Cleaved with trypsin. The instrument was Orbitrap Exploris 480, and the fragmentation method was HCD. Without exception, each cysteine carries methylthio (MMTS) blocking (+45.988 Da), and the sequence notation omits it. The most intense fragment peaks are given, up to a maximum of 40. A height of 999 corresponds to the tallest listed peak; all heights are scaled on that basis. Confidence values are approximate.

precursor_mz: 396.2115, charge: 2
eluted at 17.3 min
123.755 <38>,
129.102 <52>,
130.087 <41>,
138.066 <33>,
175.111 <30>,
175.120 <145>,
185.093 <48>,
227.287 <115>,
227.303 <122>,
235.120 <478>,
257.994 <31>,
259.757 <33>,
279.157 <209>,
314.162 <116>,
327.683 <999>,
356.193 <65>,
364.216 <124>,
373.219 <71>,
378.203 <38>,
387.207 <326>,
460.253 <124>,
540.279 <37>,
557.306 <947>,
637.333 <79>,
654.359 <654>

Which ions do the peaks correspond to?
y1 175.120, b2 235.120, y5 2+ 279.157, y6 2+ 327.683, precursor-H2O 2+ 387.207, y5-NH3 540.279, y5 557.306, y6-NH3 637.333, y6 654.359

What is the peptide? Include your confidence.
HPAPVDR 85%; HPPAVDR 10%
These differ by one swap of neighbours.

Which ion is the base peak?
m/z 327.683: y6 2+, the last 6 residues (PAPVDR), charge 2+.